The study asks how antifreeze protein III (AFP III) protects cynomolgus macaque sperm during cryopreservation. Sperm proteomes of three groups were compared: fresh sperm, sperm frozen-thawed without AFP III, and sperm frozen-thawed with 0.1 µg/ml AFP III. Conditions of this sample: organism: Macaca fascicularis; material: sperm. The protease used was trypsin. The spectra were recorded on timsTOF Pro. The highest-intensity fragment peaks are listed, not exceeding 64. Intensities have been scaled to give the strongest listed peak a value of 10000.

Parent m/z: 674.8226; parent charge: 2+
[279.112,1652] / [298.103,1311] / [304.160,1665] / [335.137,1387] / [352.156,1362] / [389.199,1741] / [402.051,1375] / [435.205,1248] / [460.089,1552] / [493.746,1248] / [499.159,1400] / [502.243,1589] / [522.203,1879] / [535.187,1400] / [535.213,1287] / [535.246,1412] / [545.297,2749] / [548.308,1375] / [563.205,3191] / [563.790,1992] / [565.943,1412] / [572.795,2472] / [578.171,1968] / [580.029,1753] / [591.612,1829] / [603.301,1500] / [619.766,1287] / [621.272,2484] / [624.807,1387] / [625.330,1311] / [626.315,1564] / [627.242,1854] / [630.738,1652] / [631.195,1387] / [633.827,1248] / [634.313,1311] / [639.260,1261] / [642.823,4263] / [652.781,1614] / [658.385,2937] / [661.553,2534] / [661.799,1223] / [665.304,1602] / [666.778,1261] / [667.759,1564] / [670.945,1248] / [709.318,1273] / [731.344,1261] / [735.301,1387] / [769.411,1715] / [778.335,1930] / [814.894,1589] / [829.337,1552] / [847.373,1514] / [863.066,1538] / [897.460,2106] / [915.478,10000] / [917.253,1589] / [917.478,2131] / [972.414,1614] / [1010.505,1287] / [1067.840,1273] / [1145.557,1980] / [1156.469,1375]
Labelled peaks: 545.30 y4, 658.39 y5, 915.48 y7, 572.80 y9²⁺, 563.21 b5, 769.41 y6-NH3, 897.46 y7-H2O, 563.79 y9-H2O²⁺, 535.21 a5, 642.82 prec-CH4SO²⁺
Rank 1: GM[+15.9949]TQEQLEQIR
Certainty: 99%
Other candidates: none found
Modified residues: oxidation on M2 | Calculated monoisotopic mass: 1347.6453 Da | Explained intensity: 28% | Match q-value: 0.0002 | Neutral mass: 1347.631 Da